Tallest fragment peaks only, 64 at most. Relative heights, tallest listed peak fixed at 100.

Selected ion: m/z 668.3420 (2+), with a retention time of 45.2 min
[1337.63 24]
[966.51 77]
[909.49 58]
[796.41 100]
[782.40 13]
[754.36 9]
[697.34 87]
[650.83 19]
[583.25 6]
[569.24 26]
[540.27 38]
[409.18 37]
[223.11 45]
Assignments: 223.11 -> y2, 540.27 -> y5, 697.34 -> b6, 796.41 -> b7, 909.49 -> b8, 966.51 -> b9, 409.18 -> y4-18
Top candidate: KPDENIVLGFGF (confidence 90%)
Formula: C63H94N14O18 | Share of listed intensity explained: 82% | Protein match: Laccase BP76 (A0A0S3AND7) | Order not shown by the fragments: K1-I6, G11-F12

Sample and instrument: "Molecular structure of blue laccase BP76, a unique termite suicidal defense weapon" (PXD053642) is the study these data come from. The sample analysed here came from Neocapritermes taracua. Experimental condition: material: purified blue laccase BP76 protein; extract: LysC and trypsin digest. Digestion enzyme: trypsin. Measurements were performed with timsTOF SCP as the instrument.